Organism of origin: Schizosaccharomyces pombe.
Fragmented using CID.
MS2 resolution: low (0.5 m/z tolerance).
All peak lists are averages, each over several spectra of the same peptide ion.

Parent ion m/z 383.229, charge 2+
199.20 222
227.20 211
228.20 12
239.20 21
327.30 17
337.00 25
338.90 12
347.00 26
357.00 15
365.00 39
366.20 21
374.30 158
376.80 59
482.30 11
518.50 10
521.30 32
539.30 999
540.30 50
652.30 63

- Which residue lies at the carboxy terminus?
  That is lysine (K).

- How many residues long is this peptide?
  A total of 7 residues.

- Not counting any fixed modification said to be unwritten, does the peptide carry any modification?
  No reportable modification.

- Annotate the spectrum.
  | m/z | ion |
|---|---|
| 199.20 | a2 |
| 227.20 | b2 |
| 374.30 | precursor-H2O++ |
| 521.30 | y5-H2O |
| 539.30 | y5 |
| 540.30 | y5 isotope |
| 652.30 | y6 |

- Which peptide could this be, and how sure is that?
  LLGTAYK (very high)

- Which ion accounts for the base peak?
  The peak at m/z 539.30 comes from y5, that is, the last 5 residues (GTAYK), charge 1+.

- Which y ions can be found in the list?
  y5 and y6.